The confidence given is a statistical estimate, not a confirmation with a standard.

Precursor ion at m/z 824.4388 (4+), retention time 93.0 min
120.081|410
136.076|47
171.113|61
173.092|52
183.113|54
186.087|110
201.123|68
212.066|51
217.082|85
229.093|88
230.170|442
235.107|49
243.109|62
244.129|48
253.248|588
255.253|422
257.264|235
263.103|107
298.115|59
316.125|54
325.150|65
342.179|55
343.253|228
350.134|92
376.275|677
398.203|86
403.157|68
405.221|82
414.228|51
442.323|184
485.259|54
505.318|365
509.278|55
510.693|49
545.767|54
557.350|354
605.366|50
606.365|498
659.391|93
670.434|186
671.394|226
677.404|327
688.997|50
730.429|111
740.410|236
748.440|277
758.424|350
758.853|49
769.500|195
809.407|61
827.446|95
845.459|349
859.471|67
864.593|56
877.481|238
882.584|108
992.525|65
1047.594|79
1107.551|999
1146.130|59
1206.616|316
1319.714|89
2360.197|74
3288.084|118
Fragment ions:
| m/z | ion |
|---|---|
| 120.081 | immonium F |
| 171.113 | internal-GI |
| 173.092 | internal-AT |
| 183.113 | internal-SL-18 |
| 186.087 | internal-NA |
| 201.123 | internal-SL |
| 217.082 | internal-SE |
| 229.093 | internal-NN |
| 230.170 | whole tag |
| 235.107 | internal-SF |
| 243.109 | internal-NAG |
| 244.129 | internal-AAT |
| 263.103 | internal-FD |
| 298.115 | internal-NNS-18 |
| 316.125 | internal-NNS |
| 342.179 | internal-LNN |
| 343.253 | b1 |
| 350.134 | internal-SFD |
| 376.275 | y1 |
| 442.323 | b2 |
| 505.318 | y2 |
| 557.350 | b3 |
| 606.365 | y3 |
| 659.391 | y4-18 |
| 671.394 | b4 |
| 677.404 | y4 |
| 730.429 | y5-18 |
| 740.410 | b5-18 |
| 748.440 | y5 |
| 758.424 | b5 |
| 827.446 | b6-18 |
| 845.459 | b6 |
| 859.471 | y6-18 |
| 877.481 | y6 |
| 992.525 | b7 |
| 1047.594 | y8 |
| 1107.551 | b8 |
| 1206.616 | b9 |
| 1319.714 | b10 |
Leading candidate: (tmt)-LVDNSSFDVLNNSLSEVNAGIEAATEK(tmt) (90%)
Mass error: +6.9 ppm; Intensity explained: 74%; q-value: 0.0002; From protein: Ubiquitin carboxyl-terminal hydrolase (KIW84_061413, A0A9D4W5S2); Species: Pisum sativum; Precursor neutral mass: 3293.726 Da

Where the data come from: Derived from Lathyrus oleraceus subsp. oleraceus. Experimental condition: material: seed protein isolate. Protein digestion was performed with trypsin. The mass spectrometer used for acquisition was Q Exactive.